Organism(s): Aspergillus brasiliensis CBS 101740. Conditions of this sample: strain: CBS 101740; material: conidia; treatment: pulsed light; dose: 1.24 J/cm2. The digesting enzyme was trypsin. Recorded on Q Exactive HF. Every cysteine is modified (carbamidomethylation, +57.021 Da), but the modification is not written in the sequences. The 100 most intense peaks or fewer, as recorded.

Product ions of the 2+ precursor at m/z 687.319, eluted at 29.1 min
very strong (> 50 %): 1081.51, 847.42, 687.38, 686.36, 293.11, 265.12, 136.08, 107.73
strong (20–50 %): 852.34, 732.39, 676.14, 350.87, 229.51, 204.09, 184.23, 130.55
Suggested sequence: YEAYDAATSVQR
Confidence: good
Modified residues: none; Monoisotopic mass: 1372.6259 Da; Matched intensity: 48%; Protein match: Fatty acid synthase subunit alpha (ASPBRDRAFT_205359, A0A1L9UUG5); Position in protein: 65-76; Protein's organism: Aspergillus brasiliensis; Precursor neutral mass: 1372.623 Da; Residues the ladder does not order: Y1-E2, A3-Y4, A6-R12
Fragment assignments: imm. Y at 136.08 | a2 at 265.12 | b2 at 293.11 | y7 at 732.39 | y8 at 847.42 | y10 at 1081.51